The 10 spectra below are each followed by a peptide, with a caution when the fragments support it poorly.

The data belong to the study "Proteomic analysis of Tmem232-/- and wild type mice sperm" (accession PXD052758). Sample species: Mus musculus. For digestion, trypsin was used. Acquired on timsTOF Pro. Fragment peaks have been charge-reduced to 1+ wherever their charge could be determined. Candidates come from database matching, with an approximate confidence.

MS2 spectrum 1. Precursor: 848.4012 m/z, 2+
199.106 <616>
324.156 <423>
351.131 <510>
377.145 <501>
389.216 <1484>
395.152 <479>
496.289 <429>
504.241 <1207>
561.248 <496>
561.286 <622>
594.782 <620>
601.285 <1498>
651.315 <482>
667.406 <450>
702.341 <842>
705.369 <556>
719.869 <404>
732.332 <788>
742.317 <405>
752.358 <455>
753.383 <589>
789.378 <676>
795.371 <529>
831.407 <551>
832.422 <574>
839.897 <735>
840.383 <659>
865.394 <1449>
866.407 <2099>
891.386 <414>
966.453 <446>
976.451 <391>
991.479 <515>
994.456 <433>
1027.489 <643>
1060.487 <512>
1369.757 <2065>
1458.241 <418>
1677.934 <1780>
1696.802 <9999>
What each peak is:
389.22 y3
504.24 y4
601.29 y5
702.34 y6
865.39 y7
594.78 y10²⁺
651.32 y11²⁺
395.15 b4
732.33 b7
831.41 b8
994.46 b9
377.15 b4-H2O
976.45 b9-H2O
839.90 parent-NH3²⁺
Candidates, best first: {"GSYSLSHVYTPN[Deamidated]DVR": 0.98}
Precursor mass error: -1.3 ppm | Cleavages seen: 8 of 14 | Source protein: Beta-hexosaminidase subunit beta (Hexb, P20060) | Organism: Mus musculus | Precursor neutral mass: 1694.788 Da

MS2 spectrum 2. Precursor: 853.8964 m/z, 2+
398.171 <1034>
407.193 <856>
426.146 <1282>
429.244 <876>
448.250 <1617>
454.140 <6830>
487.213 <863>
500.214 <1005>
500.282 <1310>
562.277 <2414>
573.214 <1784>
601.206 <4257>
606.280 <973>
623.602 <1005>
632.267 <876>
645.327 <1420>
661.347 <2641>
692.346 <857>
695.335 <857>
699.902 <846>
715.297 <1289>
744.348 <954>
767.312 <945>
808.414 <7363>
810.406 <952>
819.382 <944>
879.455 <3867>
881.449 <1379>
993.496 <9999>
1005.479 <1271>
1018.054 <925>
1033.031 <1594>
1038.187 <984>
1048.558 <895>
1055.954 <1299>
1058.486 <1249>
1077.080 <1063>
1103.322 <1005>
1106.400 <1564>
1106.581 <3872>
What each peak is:
562.28 y5
661.35 y6
808.41 y7
879.46 y8
993.50 y9
1106.58 y10
454.14 b3
601.21 b4
429.24 y4-H2O
692.35 y12-NH3²⁺
426.15 a3
573.21 a4
Candidates, best first: {"C[Pyro-carbamidomethyl]YFFLNAFVDTAQK": 0.70}
Precursor neutral mass: 1705.778 Da

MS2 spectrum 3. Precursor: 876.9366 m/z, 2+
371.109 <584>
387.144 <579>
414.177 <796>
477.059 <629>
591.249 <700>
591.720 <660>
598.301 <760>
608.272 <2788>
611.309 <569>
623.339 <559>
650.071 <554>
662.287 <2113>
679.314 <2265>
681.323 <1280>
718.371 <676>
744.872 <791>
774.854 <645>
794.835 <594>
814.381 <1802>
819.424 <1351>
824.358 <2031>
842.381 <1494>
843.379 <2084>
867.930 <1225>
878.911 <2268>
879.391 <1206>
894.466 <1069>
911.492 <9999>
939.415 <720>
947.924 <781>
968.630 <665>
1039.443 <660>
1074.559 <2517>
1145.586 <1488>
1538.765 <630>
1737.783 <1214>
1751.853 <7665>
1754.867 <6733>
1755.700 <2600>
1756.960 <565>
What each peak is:
911.49 y9
1074.56 y10
1145.59 y11
819.42 y16²⁺
608.27 b6
679.31 b7
842.38 b8
939.42 b9
894.47 y9-NH3
591.25 b6-NH3
662.29 b7-NH3
824.36 b8-H2O
814.38 a8
867.93 parent-H2O²⁺
Candidates, best first: {"N[Deamidated]HGANLAYPPGSTSPIR": 0.85}
Precursor mass error: -0.3 ppm | Cleavages seen: 5 of 16 | Source protein: Basement membrane-specific heparan sulfate proteoglycan core protein (Hspg2, E9PZ16) | Organism: Mus musculus | Precursor neutral mass: 1751.859 Da

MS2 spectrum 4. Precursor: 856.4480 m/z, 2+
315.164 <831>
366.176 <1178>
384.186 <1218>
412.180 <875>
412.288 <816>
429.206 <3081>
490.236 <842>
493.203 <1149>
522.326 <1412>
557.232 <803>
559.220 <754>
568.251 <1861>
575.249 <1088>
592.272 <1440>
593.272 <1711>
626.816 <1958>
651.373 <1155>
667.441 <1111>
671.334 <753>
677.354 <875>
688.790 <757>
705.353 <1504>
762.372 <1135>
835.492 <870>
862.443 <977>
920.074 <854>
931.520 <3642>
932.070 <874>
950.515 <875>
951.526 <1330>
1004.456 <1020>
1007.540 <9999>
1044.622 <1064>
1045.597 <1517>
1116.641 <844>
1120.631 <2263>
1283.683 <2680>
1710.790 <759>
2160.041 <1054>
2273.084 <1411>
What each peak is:
522.33 y4
651.37 y5
835.49 y7
950.52 y8
1007.54 y9
1120.63 y10
1283.68 y11
429.21 b5
592.27 b6
705.35 b7
762.37 b8
412.18 b5-NH3
575.25 b6-NH3
677.35 a7
315.16 internal SQV
Candidates, best first: {"GGSQVYIGN[Deamidated]ALEYVLK": 0.90}
Precursor mass error: -0.8 ppm | Cleavages seen: 7 of 15 | Source protein: Collagen alpha-3(VI) chain (Col6a3, E9PWQ3) | Organism: Mus musculus | Precursor neutral mass: 1710.881 Da

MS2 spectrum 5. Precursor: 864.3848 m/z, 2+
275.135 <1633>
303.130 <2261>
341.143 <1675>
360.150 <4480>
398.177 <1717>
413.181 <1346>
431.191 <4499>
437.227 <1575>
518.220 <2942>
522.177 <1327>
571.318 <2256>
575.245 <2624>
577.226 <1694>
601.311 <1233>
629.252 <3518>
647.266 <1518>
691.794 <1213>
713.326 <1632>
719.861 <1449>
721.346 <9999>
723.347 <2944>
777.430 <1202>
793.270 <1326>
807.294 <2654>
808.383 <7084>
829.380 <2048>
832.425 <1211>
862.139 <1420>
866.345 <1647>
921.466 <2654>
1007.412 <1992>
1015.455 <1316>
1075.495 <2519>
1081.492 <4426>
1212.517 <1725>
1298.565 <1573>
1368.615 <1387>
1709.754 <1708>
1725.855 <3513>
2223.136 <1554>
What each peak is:
721.35 y6
808.38 y7
921.47 y8
1081.49 y9
1368.62 y12
713.33 y13²⁺
303.13 b2
360.15 b3
431.19 b4
518.22 b5
647.27 b6
807.29 b7
1007.41 b9
413.18 b4-H2O
629.25 b6-H2O
275.14 a2
341.14 internal PQD
575.25 internal PQDFS
Candidates, best first: {"[Delta:H(2)C(2)]-EFGASEC[Carbamidomethyl]ISPQDFSK": 0.90}
Precursor mass error: +2.4 ppm | Cleavages seen: 8 of 14 | Source protein: Alcohol dehydrogenase class-3 (Adh5, P28474) | Organism: Mus musculus | Precursor neutral mass: 1726.755 Da

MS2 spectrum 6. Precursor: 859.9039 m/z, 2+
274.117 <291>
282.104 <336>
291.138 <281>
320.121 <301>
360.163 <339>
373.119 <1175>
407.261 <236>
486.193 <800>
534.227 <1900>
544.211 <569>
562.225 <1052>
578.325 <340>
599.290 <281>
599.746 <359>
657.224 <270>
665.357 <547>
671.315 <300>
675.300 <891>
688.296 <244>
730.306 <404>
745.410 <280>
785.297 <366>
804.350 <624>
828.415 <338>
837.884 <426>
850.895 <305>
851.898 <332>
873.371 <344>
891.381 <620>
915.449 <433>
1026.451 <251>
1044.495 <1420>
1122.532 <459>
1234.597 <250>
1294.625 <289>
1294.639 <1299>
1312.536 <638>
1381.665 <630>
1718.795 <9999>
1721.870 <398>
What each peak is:
407.26 y3
578.33 y5
665.36 y6
828.42 y7
915.45 y8
1044.50 y9
1294.64 y11
1381.67 y12
562.23 b5
675.30 b6
804.35 b7
891.38 b8
599.75 b11²⁺
1312.54 b12
730.31 b13²⁺
320.12 b3-H2O
544.21 b5-H2O
873.37 b8-H2O
534.23 a5
850.90 parent-H2O²⁺
1718.80 parent
Candidates, best first: {"SSYSHLESYSGNFLK": 0.99}
Precursor mass error: -0.9 ppm | Cleavages seen: 11 of 14 | Source protein: Collagen alpha-5(VI) chain (Col6a5, A6H584) | Organism: Mus musculus | Precursor neutral mass: 1717.793 Da

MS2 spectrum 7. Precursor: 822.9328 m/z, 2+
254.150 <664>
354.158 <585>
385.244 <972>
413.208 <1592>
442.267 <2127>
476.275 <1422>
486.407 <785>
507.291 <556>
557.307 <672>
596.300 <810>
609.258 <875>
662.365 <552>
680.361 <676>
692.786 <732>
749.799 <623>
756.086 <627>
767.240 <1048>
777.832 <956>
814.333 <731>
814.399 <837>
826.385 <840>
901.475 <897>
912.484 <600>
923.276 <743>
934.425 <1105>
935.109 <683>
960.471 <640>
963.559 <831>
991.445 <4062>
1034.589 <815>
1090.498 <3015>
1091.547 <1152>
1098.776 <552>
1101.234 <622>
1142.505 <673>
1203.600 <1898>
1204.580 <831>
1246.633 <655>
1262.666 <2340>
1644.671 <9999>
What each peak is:
557.31 y5
934.43 y8
991.45 y9
1090.50 y10
442.27 b5
1203.60 b12
385.24 internal ISAL
Candidates, best first: {"GISALIVGFDDDGIPR": 0.90}
Precursor mass error: -0.5 ppm | Cleavages seen: 6 of 15 | Source protein: Proteasome subunit alpha type-8 (Psma8, Q9CWH6) | Organism: Mus musculus | Precursor neutral mass: 1643.851 Da

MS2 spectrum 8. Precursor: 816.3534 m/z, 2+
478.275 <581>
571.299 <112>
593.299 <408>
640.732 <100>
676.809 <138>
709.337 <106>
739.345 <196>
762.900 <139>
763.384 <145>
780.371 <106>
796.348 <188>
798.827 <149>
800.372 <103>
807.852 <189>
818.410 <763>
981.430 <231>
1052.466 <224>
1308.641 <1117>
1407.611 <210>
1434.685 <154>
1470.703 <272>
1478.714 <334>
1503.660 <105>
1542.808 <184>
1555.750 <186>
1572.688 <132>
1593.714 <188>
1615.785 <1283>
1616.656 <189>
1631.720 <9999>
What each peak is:
478.28 y4
593.30 y5
981.43 y9
1052.47 y10
1407.61 y14
807.85 parent-NH3²⁺
Candidates, best first: {"HSGPNSADSAN[Deamidated]DGFVR": 0.85}
Precursor mass error: -3.0 ppm | Cleavages seen: 5 of 15 | Source protein: Heterogeneous nuclear ribonucleoprotein F (Hnrnpf, Q9Z2X1) | Organism: Mus musculus | Precursor neutral mass: 1630.692 Da

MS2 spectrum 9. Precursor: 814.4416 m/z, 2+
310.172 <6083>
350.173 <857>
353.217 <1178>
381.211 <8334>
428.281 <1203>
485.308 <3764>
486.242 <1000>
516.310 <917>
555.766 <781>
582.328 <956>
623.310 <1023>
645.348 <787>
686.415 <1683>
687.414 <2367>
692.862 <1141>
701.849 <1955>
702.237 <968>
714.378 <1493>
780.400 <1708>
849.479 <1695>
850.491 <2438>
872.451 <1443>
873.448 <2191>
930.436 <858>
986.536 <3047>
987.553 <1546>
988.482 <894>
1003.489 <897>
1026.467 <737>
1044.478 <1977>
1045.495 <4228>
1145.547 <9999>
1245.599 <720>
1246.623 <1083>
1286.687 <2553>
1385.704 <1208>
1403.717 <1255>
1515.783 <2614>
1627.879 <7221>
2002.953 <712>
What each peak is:
516.31 y4
686.42 y6
849.48 y7
986.54 y8
1286.69 y11
1627.88 parent
Candidates, best first: {"LIN[Deamidated]SVNHYGLLIDR": 0.70, "LINSVN[Deamidated]HYGLLIDR": 0.05}
Precursor neutral mass: 1626.869 Da

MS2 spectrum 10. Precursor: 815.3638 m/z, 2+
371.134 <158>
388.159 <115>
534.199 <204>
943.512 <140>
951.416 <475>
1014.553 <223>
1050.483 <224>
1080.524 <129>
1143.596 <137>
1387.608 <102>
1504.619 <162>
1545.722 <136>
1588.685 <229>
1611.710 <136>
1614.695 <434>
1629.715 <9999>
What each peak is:
951.42 y8
1050.48 y9
1629.72 parent
Candidates, best first: {"M[Oxidation]IS[Dehydrated]SYVGENAEFER": 0.15, "M[Oxidation]ISS[Dehydrated]YVGENAEFER": 0.15}
Precursor neutral mass: 1628.713 Da